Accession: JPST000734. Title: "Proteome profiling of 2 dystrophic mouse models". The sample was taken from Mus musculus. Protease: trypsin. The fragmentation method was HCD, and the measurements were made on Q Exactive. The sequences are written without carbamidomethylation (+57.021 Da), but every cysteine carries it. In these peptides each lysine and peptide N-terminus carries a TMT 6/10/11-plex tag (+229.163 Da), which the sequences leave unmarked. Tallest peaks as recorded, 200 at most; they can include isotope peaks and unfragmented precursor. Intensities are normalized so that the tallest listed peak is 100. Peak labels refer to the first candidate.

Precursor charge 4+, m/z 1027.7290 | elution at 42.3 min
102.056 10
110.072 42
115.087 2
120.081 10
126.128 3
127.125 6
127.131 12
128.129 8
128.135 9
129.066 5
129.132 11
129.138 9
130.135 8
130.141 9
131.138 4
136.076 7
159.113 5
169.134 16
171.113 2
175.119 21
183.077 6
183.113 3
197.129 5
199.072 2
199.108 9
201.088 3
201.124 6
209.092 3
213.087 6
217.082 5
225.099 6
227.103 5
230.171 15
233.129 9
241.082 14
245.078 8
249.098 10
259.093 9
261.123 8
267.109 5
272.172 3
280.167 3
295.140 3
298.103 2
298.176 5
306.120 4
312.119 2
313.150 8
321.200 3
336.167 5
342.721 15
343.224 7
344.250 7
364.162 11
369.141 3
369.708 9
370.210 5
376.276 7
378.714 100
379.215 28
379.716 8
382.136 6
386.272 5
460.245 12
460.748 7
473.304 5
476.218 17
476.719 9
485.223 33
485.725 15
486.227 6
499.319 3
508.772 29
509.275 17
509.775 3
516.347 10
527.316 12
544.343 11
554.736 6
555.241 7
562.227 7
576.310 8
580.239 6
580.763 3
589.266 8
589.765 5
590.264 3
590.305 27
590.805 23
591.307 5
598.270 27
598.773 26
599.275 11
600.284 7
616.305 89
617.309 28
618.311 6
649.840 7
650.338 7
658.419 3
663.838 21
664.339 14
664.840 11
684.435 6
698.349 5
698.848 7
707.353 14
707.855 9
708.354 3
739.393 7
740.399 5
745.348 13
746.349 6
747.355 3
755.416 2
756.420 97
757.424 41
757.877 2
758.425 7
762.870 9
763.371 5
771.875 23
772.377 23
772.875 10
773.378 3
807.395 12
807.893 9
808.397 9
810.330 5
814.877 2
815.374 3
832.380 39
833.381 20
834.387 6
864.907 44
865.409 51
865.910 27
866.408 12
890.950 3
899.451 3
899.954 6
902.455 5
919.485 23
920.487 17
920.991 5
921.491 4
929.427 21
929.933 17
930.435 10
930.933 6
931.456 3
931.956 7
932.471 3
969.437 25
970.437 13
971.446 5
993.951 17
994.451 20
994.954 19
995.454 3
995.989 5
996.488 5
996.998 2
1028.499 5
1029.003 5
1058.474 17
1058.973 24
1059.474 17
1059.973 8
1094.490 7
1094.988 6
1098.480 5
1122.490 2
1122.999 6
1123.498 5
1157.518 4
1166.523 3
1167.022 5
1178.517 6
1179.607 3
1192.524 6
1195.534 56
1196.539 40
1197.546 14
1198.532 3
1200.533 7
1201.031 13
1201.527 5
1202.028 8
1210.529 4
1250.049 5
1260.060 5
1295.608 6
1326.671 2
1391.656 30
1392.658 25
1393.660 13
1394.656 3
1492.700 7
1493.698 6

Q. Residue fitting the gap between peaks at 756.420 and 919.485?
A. The difference is 163.065, which corresponds to tyrosine (Y), residue mass 163.063.

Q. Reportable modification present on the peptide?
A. The answer is no.

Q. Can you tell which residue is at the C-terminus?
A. R (arginine).

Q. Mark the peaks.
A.
- 175.119: y1
- 616.305: y5
- 745.348: y6
- 832.380: y7
- 969.437: y8
- 485.223: y8++
- 1098.480: y9
- 1195.534: y10
- 598.270: y10++
- 1391.656: y12
- 1492.700: y13
- 386.272: b1
- 473.304: b2
- 544.343: b3
- 321.200: b4++
- 756.420: b5
- 378.714: b5++
- 919.485: b6
- 460.245: b6++
- 508.772: b7++
- 1179.607: b8
- 590.305: b8++
- 1326.671: b9
- 663.838: b9++
- 707.353: b10++
- 771.875: b11++
- 807.395: b12++
- 864.907: b13++
- 929.427: b14++
- 993.951: b15++
- 1058.474: b16++
- 476.218: y8-H2O++
- 1178.517: y10-NH3
- 589.266: y10-H2O++
- 527.316: b3-NH3
- 739.393: b5-NH3
- 369.708: b5-H2O++
- 902.455: b6-NH3
- 698.349: b10-H2O++
- 698.848: b10-NH3++
- 762.870: b11-H2O++
- 1200.533: b20-H2O++
- 516.347: a3
- 129.066: internal-AG
- 169.134: internal-PV-CO
- 171.113: internal-TP-CO
- 183.077: internal-EA-H2O
- 183.113: internal-VT-H2O
- 197.129: internal-PV
- 199.072: internal-SE-H2O
- 199.108: internal-TP
- 201.088: internal-EA
- 201.124: internal-VT
- 209.092: internal-PE-H2O
- 213.087: internal-PD
- 217.082: internal-SE
- 225.099: internal-HS
- 227.103: internal-PE
- 233.129: internal-YP-CO
- 241.082: internal-EE-H2O
- 245.078: internal-DE
- 249.098: internal-EH-H2O
- 259.093: internal-EE
- 261.123: internal-YP
- 267.109: internal-EH
- 280.167: internal-VTP-H2O
- 295.140: internal-PSQ-H2O
- 298.176: internal-VTP
- 313.150: internal-PSQ
- 364.162: internal-PEH
- 580.239: internal-PEHSE
- 102.056: E immonium
- 110.072: H immonium
- 120.081: F immonium
- 136.076: Y immonium
- 230.171: whole tag
- 126.128: tag reporter
- 127.125: tag reporter
- 127.131: tag reporter
- 128.129: tag reporter
- 128.135: tag reporter
- 129.132: tag reporter
- 129.138: tag reporter
- 130.135: tag reporter
- 130.141: tag reporter
- 131.138: tag reporter
- 370.210: b5-H2O++ iso1
- 379.215: b5++ iso1
- 379.716: b5++ iso2
- 460.748: b6++ iso1
- 476.719: y8-H2O++ iso1
- 485.725: y8++ iso1
- 486.227: y8++ iso2
- 509.275: b7++ iso1
- 509.775: b7++ iso2
- 589.765: y10-H2O++ iso1
- 590.264: y10-H2O++ iso2
- 590.805: b8++ iso1
- 591.307: b8++ iso2
- 598.773: y10++ iso1
- 599.275: y10++ iso2
- 617.309: y5 iso1
- 618.311: y5 iso2
- 664.339: b9++ iso1
- 664.840: b9++ iso2
- 707.855: b10++ iso1
- 708.354: b10++ iso2
- 740.399: b5-NH3 iso1
- 746.349: y6 iso1
- 747.355: y6 iso2
- 757.424: b5 iso1
- 758.425: b5 iso2
- 763.371: b11-H2O++ iso1
- 772.377: b11++ iso1
- 772.875: b11++ iso2
- 773.378: b11++ iso3
- 807.893: b12++ iso1
- 808.397: b12++ iso2
- 833.381: y7 iso1
- 834.387: y7 iso2
- 865.409: b13++ iso1
- 865.910: b13++ iso2
- 866.408: b13++ iso3
- 920.487: b6 iso1
- 921.491: b6 iso2
- 929.933: b14++ iso1
- 930.435: b14++ iso2
- 930.933: b14++ iso3
- 970.437: y8 iso1
- 971.446: y8 iso2
- 994.451: b15++ iso1
- 994.954: b15++ iso2
- 995.454: b15++ iso3
- 1058.973: b16++ iso1
- 1059.474: b16++ iso2
- 1059.973: b16++ iso3
- 1196.539: y10 iso1
- 1197.546: y10 iso2
- 1201.031: b20-H2O++ iso1
- 1201.527: b20-H2O++ iso2
- 1202.028: b20-H2O++ iso3
- 1392.658: y12 iso1
- 1393.660: y12 iso2
- 1394.656: y12 iso3
- 1493.698: y13 iso1

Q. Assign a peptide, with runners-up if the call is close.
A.
  RSAPDYPYFSEADEEEAGSSVVTPVPEHSEPSQER (99%)